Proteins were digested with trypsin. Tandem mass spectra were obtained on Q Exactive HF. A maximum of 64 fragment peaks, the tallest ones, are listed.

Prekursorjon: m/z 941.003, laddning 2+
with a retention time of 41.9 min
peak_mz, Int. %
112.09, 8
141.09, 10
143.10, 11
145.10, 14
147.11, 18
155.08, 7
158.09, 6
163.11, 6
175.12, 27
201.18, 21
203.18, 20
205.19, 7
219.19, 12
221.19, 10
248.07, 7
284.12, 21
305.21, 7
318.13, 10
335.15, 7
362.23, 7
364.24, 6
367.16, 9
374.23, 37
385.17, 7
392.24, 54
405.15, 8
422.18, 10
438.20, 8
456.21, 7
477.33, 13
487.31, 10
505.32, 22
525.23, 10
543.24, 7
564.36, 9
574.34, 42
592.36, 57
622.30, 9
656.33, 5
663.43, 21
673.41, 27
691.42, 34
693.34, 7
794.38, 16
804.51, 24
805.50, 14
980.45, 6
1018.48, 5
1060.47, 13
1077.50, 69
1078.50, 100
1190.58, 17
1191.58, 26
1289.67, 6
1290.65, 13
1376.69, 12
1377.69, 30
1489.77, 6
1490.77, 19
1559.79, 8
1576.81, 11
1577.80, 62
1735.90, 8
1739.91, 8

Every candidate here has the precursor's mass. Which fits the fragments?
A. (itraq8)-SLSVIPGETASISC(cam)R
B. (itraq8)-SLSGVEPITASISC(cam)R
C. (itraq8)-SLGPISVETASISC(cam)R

A, peptide (itraq8)-SLSVIPGETASISC(cam)R. Matched ions (b and y): 17 for A, 12 for B and 10 for C.

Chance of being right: 0.99
What each peak is: R-NH3 immonium = 112.09, internal-PG = 155.08, y1-NH3 = 158.09, y1 = 175.12, internal-SC(cam) = 248.07, internal-PGE = 284.12, y2-NH3 = 318.13, y2 = 335.15, a1 = 364.24, internal-PGET = 385.17, b1 = 392.24, y3-NH3 = 405.15, y3 = 422.18, internal-PGETA = 456.21, a2 = 477.33, b2-H2O = 487.31, b2 = 505.32, internal-PGETAS = 543.24, a3 = 564.36, b3-H2O = 574.34, b3 = 592.36, y5 = 622.30, a4 = 663.43, b4-H2O = 673.41, b4 = 691.42, y6 = 693.34, y7 = 794.38, b5 = 804.51, y9 = 980.45, y10-NH3 = 1060.47, y10 = 1077.50, y11 = 1190.58, y12 = 1289.67, y13 = 1376.69, y14 = 1489.77